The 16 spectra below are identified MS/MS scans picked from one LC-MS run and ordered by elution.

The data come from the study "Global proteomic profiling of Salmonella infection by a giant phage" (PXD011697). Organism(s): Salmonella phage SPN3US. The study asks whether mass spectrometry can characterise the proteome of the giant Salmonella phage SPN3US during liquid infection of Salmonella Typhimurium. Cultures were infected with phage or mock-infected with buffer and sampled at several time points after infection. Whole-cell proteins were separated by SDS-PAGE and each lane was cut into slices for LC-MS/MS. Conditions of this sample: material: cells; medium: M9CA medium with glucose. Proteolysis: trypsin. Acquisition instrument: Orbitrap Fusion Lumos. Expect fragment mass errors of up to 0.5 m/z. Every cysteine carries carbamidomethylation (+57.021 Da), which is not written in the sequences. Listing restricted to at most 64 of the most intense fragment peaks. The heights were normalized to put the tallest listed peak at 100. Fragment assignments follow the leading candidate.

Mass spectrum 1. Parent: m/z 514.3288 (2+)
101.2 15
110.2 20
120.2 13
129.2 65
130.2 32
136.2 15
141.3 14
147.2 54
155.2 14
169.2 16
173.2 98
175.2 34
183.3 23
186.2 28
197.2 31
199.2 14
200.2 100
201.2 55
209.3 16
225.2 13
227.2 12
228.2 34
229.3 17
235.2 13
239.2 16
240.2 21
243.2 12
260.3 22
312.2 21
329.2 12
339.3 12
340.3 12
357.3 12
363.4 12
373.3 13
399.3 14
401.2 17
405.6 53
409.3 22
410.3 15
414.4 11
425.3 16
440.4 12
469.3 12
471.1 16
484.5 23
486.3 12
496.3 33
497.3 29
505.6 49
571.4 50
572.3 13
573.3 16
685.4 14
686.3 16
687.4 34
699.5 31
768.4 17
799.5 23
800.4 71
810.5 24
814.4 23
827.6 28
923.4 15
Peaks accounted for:
y(1) 147.2
y(2) 260.3
y(3) 373.3
y(5) 571.4
y(6) 699.5
y(7) 827.6
y(7)(2+) 414.4
y(8)(2+) 471.1
b(3) 329.2
b(7) 768.4
y(1)-H2O 129.2
y(2)-NH3 243.2
b(3)-NH3 312.2
b(4)-NH3 440.4
a(2) 173.2
p-H2O(2+) 505.6
y(5) iso1 572.3
Proposed sequence: SLQKPTILK
Probability correct: 99%
Runners-up: none found
Modified residues: none
Calculated monoisotopic mass: 1026.6437 Da
Share of listed intensity explained: 32%
Bond coverage: 7 of 8
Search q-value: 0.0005

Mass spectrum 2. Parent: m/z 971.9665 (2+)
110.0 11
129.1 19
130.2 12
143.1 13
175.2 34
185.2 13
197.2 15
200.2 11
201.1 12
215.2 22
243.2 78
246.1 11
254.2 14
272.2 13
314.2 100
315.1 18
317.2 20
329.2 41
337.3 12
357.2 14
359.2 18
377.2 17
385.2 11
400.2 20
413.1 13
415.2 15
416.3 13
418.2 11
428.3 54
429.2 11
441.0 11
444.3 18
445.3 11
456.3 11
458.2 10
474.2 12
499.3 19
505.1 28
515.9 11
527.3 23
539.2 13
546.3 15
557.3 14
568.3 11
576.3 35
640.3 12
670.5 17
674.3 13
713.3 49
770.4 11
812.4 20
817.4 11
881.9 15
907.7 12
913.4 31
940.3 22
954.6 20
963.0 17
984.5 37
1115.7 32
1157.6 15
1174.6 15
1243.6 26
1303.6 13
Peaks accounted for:
y(1) 175.2
y(3) 377.2
y(5) 576.3
y(6) 713.3
y(7) 812.4
y(8) 913.4
y(9) 984.5
y(10) 1115.7
y(12) 1243.6
b(2) 243.2
b(3) 314.2
b(4) 413.1
y(3)-H2O 359.2
a(2) 215.2
a(4) 385.2
p-H2O(2+) 963.0
immonium H 110.0
Proposed sequence: IEAVTGEGAMATVHAQSDR
Probability correct: 99%
Runners-up: none found
Modified residues: none
Calculated monoisotopic mass: 1941.9214 Da
Share of listed intensity explained: 43%
Bond coverage: 12 of 18
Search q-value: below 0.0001

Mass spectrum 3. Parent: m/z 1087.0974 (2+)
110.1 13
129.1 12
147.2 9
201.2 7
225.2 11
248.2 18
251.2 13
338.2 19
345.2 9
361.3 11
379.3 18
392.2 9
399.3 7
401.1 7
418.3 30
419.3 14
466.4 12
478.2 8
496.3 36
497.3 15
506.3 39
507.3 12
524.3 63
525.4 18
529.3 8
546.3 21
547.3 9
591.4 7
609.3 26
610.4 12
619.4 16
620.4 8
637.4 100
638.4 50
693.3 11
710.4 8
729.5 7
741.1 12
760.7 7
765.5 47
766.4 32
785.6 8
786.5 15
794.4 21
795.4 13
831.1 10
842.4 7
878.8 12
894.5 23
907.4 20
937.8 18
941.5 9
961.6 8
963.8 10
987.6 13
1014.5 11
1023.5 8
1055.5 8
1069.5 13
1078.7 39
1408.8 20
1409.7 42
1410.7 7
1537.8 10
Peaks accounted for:
y(1) 147.2
y(2) 248.2
y(3) 361.3
y(4) 418.3
y(5) 546.3
y(6) 693.3
y(7) 794.4
y(13) 1408.8
y(17)(2+) 937.8
b(2) 201.2
b(5) 524.3
b(6) 637.4
b(7) 765.5
b(9) 961.6
b(14)(2+) 741.1
y(1)-H2O 129.1
y(4)-NH3 401.1
y(5)-NH3 529.3
b(5)-H2O 506.3
b(6)-H2O 619.4
a(5) 496.3
a(6) 609.3
immonium H 110.1
b(5)-H2O iso1 507.3
b(5) iso1 525.4
y(5) iso1 547.3
b(6)-H2O iso1 620.4
b(6) iso1 638.4
y(7) iso1 795.4
Proposed sequence: SLVSHLKPVTTTDTFQGLTK
Probability correct: 99%
Runners-up: none found
Modified residues: none
Calculated monoisotopic mass: 2172.1790 Da
Share of listed intensity explained: 58%
Bond coverage: 13 of 19
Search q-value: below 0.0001

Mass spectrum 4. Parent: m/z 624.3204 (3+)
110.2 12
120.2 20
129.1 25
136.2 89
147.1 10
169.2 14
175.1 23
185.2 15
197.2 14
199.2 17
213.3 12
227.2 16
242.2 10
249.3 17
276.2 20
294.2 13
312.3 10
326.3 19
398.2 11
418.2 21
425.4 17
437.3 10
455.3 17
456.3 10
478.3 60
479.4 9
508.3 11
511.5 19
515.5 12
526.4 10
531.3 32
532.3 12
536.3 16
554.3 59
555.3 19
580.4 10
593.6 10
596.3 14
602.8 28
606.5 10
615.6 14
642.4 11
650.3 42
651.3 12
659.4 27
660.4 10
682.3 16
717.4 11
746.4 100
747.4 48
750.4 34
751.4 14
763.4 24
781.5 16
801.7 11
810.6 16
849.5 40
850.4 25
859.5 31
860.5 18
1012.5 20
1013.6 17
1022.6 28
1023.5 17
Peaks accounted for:
y(1) 175.1
y(3) 418.2
y(4) 531.3
y(5) 659.4
y(6) 746.4
y(7) 859.5
y(8) 1022.6
b(3) 398.2
b(4) 455.3
b(5) 554.3
b(6)(2+) 326.3
b(7) 750.4
b(8) 849.5
b(8)(2+) 425.4
b(9) 1012.5
y(5)-NH3 642.4
y(11)-H2O(2+) 650.3
b(5)-H2O 536.3
immonium H 110.2
immonium Y 136.2
y(4) iso1 532.3
b(5) iso1 555.3
y(5) iso1 660.4
y(6) iso1 747.4
b(7) iso1 751.4
b(8) iso1 850.4
y(7) iso1 860.5
y(8) iso1 1023.5
Proposed sequence: EMHGVPVVYLSQLNER
Probability correct: 99%
Runners-up: none found
Modified residues: none
Calculated monoisotopic mass: 1869.9407 Da
Share of listed intensity explained: 59%
Bond coverage: 12 of 15
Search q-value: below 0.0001

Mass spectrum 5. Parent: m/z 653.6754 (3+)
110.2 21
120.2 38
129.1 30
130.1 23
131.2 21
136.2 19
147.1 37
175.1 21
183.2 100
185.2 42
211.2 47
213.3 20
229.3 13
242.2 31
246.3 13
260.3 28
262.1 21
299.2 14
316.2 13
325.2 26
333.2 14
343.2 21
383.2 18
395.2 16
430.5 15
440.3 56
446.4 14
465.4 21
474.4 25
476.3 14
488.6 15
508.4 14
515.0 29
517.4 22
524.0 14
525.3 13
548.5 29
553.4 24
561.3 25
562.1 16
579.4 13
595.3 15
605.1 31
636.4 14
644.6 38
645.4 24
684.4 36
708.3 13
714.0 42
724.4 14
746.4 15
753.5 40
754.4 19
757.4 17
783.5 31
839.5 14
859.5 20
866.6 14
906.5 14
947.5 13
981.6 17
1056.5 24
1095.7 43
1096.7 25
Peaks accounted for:
y(1) 175.1
y(6) 684.4
y(7) 783.5
y(9) 1056.5
y(13)(2+) 714.0
y(14)(2+) 757.4
y(16)(2+) 859.5
b(2) 242.2
b(3) 299.2
b(4) 446.4
y(4)-H2O 508.4
immonium H 110.2
immonium F 120.2
Proposed sequence: LQGFSPSSVCIVGTHTLR
Probability correct: 90%
Runners-up: none found
Modified residues: only the fixed ones
Calculated monoisotopic mass: 1958.0044 Da
Share of listed intensity explained: 21%
Bond coverage: 8 of 17
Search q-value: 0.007

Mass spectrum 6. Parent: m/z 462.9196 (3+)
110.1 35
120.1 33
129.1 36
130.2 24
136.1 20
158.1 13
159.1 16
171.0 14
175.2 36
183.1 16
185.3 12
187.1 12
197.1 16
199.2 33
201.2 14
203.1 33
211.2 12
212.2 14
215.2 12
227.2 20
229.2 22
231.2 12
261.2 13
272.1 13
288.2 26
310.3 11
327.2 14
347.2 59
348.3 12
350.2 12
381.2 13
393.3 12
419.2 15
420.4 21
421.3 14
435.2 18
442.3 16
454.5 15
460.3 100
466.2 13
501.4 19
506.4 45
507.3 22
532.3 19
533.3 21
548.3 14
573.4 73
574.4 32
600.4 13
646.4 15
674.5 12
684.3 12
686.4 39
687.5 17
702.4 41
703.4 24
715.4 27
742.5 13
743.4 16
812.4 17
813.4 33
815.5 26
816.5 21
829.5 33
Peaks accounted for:
y(1) 175.2
y(2) 272.1
y(3) 419.2
y(4) 532.3
y(7)(2+) 420.4
b(3) 288.2
b(4) 435.2
b(5) 548.3
y(1)-NH3 158.1
y(6) or b(7) 742.5
immonium F 120.1
Proposed sequence: TADM(+15.99)IPPLLFPR
Probability correct: 90%
Runners-up: none found
Modified residues: oxidation on M4
Calculated monoisotopic mass: 1385.7377 Da
Share of listed intensity explained: 15%
Bond coverage: 7 of 11
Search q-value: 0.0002

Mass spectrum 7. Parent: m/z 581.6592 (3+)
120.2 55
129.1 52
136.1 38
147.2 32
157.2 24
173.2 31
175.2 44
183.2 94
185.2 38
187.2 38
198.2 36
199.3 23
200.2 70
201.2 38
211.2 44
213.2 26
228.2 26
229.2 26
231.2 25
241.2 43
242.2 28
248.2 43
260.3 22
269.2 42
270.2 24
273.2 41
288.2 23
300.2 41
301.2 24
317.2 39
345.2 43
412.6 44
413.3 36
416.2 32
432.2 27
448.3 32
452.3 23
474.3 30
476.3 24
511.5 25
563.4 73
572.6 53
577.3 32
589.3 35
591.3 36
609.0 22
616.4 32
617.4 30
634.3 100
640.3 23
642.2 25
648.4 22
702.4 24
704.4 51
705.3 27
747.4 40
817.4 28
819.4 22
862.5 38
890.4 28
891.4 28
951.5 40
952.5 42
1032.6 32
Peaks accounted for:
y(1) 147.2
y(3) 432.2
y(5) 648.4
y(7) 862.5
y(9) 1032.6
y(9)(3+) 345.2
y(11)(2+) 609.0
b(2) 228.2
b(6) 640.3
y(1)-H2O 129.1
a(2) 200.2
Proposed sequence: NIDLALAGITITDERK
Probability correct: 90%
Runners-up: none found
Modified residues: none
Calculated monoisotopic mass: 1741.9574 Da
Share of listed intensity explained: 17%
Bond coverage: 8 of 15
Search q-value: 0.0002

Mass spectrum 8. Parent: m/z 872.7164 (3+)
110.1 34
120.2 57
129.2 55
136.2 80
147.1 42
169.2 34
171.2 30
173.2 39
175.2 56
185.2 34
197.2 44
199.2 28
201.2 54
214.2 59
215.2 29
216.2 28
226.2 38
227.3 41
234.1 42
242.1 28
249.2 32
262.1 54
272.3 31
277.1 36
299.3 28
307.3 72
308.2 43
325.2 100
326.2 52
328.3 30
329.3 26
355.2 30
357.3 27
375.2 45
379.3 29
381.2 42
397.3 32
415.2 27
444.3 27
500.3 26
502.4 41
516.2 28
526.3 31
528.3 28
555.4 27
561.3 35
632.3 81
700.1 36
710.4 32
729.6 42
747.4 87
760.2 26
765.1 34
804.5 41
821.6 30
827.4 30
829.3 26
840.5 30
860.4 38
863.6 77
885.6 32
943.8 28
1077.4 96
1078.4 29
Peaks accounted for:
y(1) 175.2
y(5) 561.3
y(6) 632.3
y(7) 747.4
y(8) 860.4
y(10) 1077.4
b(2) 277.1
y(2)-H2O 214.2
a(2) 249.2
immonium F 120.2
immonium Y 136.2
y(10) iso1 1078.4
Proposed sequence: EFSSISSM(+15.99)YTNYLGCIDASNQGR
Probability correct: 90%
Runners-up: none found
Modified residues: oxidation on M8
Calculated monoisotopic mass: 2615.1268 Da
Share of listed intensity explained: 26%
Bond coverage: 7 of 22
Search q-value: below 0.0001

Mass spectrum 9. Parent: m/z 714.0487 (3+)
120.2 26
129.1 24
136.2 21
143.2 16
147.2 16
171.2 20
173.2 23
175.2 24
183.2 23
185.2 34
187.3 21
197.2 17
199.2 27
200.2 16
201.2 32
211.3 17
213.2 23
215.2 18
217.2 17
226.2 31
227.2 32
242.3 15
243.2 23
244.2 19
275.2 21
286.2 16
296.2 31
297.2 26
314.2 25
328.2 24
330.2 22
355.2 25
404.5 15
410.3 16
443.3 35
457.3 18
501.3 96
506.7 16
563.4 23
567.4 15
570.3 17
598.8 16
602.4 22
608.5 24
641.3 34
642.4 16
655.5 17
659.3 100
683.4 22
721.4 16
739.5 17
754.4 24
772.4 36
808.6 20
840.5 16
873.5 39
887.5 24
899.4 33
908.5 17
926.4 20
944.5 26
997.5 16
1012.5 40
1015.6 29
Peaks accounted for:
y(1) 147.2
y(2) 275.2
y(4) 501.3
y(5) 602.4
y(6) 659.3
y(6)(2+) 330.2
y(7) 772.4
y(8) 873.5
y(9) 944.5
y(10) 1015.6
b(2) 201.2
b(3) 314.2
b(4) 443.3
b(7) 739.5
b(8) 899.4
b(9) 1012.5
b(10)(2+) 563.4
b(11)(2+) 598.8
b(19)(2+) 997.5
y(1)-H2O 129.1
y(6)-H2O 641.3
b(3)-H2O 296.2
b(7)-H2O 721.4
a(2) 173.2
a(3) 286.2
y(6)-H2O iso1 642.4
Proposed sequence: ISLEPQACLLAATLGTPEQK
Probability correct: 99%
Runners-up: none found
Modified residues: only the fixed ones
Calculated monoisotopic mass: 2139.1246 Da
Share of listed intensity explained: 50%
Bond coverage: 15 of 19
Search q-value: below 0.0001

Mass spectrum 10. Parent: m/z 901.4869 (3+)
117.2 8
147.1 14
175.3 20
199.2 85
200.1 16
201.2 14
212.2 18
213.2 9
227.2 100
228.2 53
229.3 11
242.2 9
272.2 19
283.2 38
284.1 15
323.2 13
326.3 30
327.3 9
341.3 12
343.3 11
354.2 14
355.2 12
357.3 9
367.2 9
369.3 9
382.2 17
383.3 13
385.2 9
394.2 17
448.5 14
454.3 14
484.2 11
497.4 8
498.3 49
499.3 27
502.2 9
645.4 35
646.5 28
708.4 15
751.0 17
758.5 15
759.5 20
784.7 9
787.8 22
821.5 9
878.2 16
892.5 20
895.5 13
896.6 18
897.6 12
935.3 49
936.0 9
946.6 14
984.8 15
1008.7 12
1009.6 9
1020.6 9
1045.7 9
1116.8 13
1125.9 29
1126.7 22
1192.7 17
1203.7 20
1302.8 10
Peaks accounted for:
y(1) 175.3
y(4) 498.3
y(5) 645.4
y(6) 758.5
y(7) 895.5
y(7)(2+) 448.5
y(8) 1008.7
y(13)(2+) 784.7
b(2) 227.2
b(3) 326.3
b(4) 454.3
b(19)-H2O(2+) 1020.6
a(2) 199.2
y(8) iso1 1009.6
Proposed sequence: LIVQPNAVNGELSEDDIHLFPLLR
Probability correct: 90%
Runners-up: none found
Modified residues: none
Calculated monoisotopic mass: 2701.4439 Da
Share of listed intensity explained: 34%
Bond coverage: 10 of 23
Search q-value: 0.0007

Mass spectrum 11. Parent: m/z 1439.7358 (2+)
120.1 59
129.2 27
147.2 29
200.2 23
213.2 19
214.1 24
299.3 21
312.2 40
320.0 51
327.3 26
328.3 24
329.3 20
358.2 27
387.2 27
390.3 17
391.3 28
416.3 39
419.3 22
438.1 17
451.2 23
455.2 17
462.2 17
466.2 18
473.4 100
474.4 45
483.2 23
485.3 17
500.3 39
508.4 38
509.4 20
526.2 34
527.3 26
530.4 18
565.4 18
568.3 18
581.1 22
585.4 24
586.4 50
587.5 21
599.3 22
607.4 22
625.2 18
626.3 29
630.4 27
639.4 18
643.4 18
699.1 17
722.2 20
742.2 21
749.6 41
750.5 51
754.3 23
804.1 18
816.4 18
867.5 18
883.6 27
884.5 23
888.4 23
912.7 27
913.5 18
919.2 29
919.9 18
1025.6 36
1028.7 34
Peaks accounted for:
y(1) 147.2
y(4) 416.3
y(5) 473.4
y(6) 586.4
y(7) 749.6
y(8) 912.7
y(9) 1025.6
b(4) 387.2
b(5) 500.3
y(1)-H2O 129.2
b(5)-NH3 483.2
b(6)-NH3 630.4
b(9)-H2O 888.4
immonium F 120.1
y(6) iso1 587.5
y(8) iso1 913.5
Proposed sequence: NGTNLFSGDKYAGLSEQALYYIGGVIK
Probability correct: 90%
Runners-up: none found
Modified residues: none
Calculated monoisotopic mass: 2877.4549 Da
Share of listed intensity explained: 34%
Bond coverage: 9 of 26
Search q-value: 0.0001

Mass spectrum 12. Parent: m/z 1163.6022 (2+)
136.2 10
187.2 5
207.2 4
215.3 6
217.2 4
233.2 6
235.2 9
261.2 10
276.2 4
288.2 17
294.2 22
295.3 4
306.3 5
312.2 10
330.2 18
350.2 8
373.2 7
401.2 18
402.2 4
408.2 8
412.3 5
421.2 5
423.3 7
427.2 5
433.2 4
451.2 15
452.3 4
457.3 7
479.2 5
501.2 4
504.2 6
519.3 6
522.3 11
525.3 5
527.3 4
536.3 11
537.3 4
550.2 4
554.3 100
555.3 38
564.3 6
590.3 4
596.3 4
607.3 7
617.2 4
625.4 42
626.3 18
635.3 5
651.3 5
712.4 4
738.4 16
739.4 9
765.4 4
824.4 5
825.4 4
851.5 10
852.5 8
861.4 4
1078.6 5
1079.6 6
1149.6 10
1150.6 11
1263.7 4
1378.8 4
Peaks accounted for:
y(2) 294.2
y(3) 457.3
y(4) 554.3
y(5) 625.4
y(6) 738.4
y(7) 851.5
y(9) 1078.6
y(10) 1149.6
b(3) 330.2
b(4) 401.2
b(5) 564.3
b(6) 635.3
y(2)-H2O 276.2
b(3)-H2O 312.2
b(6)-H2O 617.2
b(8)-NH3 861.4
a(2) 187.2
a(4) 373.2
a(5) or y(4)-H2O 536.3
immonium Y 136.2
b(4) iso1 402.2
y(4) iso1 555.3
y(5) iso1 626.3
y(6) iso1 739.4
Proposed sequence: ITDAYAENADIANLLLAPYFK
Probability correct: 99%
Runners-up: none found
Modified residues: none
Calculated monoisotopic mass: 2325.1893 Da
Share of listed intensity explained: 61%
Bond coverage: 12 of 20
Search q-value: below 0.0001

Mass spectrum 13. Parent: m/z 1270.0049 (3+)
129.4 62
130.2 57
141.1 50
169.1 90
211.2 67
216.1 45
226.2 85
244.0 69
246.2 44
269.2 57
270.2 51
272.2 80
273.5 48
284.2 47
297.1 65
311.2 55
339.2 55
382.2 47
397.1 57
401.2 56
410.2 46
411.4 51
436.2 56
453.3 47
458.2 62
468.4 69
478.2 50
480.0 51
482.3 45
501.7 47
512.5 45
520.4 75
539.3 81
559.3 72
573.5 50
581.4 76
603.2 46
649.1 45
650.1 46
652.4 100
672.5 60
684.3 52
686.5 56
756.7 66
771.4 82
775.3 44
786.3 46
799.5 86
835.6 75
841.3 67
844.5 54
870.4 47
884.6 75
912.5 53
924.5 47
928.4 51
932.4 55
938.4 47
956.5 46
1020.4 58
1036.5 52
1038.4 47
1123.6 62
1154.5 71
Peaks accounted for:
y(2) 272.2
y(3) 401.2
y(4) 458.2
y(5) 559.3
y(6) 672.5
y(7) 771.4
y(8) 884.6
y(18)(2+) 956.5
b(2) 169.1
b(3) 226.2
b(4) 297.1
b(5) 410.2
b(6) 539.3
b(7) 652.4
b(8) 799.5
b(9) 912.5
b(21)(2+) 1020.4
a(2) 141.1
Proposed sequence: APGALELFLGNAGTAM(+15.99)RPLAAALCLGQNEIVLTGEPR
Probability correct: 99%
Runners-up: none found
Modified residues: oxidation on M16
Calculated monoisotopic mass: 3806.9812 Da
Share of listed intensity explained: 33%
Bond coverage: 17 of 36
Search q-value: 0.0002

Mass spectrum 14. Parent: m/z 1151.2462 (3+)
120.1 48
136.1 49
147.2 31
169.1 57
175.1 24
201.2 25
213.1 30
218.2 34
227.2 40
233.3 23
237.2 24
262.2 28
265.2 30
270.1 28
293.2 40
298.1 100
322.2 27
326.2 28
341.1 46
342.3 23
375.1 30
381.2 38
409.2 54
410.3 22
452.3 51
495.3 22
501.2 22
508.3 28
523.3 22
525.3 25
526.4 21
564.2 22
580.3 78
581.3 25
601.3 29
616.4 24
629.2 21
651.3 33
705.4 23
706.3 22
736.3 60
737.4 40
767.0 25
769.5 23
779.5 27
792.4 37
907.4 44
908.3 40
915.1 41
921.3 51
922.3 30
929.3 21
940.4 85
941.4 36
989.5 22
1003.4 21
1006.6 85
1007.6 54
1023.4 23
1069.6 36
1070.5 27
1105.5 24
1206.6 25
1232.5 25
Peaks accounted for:
y(1) 175.1
y(2) 322.2
y(4) 564.2
y(5) 651.3
y(5)(2+) 326.2
y(6) 779.5
y(7) 907.4
y(8) 1006.6
y(9) 1105.5
y(10) 1206.6
y(16)(2+) 915.1
b(5) 601.3
b(9) 1003.4
y(8)-NH3 989.5
b(11)-NH3 1232.5
a(2) 233.3
immonium F 120.1
y(8) iso1 1007.6
Proposed sequence: LFPENPSAFVFM(+15.99)NLPAEPDLTVVQQSLEFR
Probability correct: 90%
Runners-up: none found
Modified residues: oxidation on M12
Calculated monoisotopic mass: 3450.7170 Da
Share of listed intensity explained: 27%
Bond coverage: 12 of 29
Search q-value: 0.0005

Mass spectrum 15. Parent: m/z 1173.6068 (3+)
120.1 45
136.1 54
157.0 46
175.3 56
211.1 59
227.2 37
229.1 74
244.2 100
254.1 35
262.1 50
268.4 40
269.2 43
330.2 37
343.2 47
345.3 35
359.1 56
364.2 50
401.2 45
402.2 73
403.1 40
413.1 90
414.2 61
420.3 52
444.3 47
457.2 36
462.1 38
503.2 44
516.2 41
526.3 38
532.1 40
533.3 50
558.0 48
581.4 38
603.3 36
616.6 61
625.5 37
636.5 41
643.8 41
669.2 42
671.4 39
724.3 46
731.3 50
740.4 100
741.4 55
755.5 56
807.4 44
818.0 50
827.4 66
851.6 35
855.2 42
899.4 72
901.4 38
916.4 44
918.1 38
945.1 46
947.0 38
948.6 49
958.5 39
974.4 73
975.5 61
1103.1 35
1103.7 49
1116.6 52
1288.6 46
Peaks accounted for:
y(1) 175.3
y(3) 359.1
y(7) 740.4
y(8) 827.4
y(9) 974.4
y(10) 1103.7
y(12) 1288.6
b(4) 462.1
b(5) 533.3
immonium F 120.1
immonium Y 136.1
y(7) iso1 741.4
Proposed sequence: LSM(+15.99)NASEFIYGSLHLLDPILNAEFSPQGVALR
Probability correct: 90%
Runners-up: none found
Modified residues: oxidation on M3
Calculated monoisotopic mass: 3517.7915 Da
Share of listed intensity explained: 22%
Bond coverage: 9 of 31
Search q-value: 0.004

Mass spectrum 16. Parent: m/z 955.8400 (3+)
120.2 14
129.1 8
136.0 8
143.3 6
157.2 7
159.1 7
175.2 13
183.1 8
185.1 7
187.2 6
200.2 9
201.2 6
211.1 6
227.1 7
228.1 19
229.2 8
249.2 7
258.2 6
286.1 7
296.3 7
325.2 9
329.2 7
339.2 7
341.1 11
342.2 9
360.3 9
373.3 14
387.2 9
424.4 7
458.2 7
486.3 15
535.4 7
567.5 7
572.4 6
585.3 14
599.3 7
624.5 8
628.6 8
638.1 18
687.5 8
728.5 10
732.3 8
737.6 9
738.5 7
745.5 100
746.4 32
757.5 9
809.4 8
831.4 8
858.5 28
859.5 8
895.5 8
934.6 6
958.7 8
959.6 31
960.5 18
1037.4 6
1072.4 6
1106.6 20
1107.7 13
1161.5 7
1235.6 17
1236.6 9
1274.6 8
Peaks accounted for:
y(1) 175.2
y(4) 535.4
y(6) 745.5
y(6)(2+) 373.3
y(7) 858.5
y(8) 959.6
y(9) 1106.6
y(10) 1235.6
b(3) 228.1
b(5) 486.3
b(6) 599.3
b(11) 1161.5
b(12) 1274.6
b(12)(2+) 638.1
b(13)(2+) 687.5
y(1)-H2O 157.2
b(4)-H2O 339.2
b(15)-H2O(2+) 757.5
a(3) 200.2
a(4) 329.2
a(5) 458.2
immonium F 120.2
y(7) iso1 859.5
y(9) iso1 1107.7
y(10) iso1 1236.6
Proposed sequence: GIGEELM(+15.99)TLSNIVTGVEFTLPLNVFR
Probability correct: 99%
Runners-up: none found
Modified residues: oxidation on M7
Calculated monoisotopic mass: 2864.4994 Da
Share of listed intensity explained: 54%
Bond coverage: 13 of 25
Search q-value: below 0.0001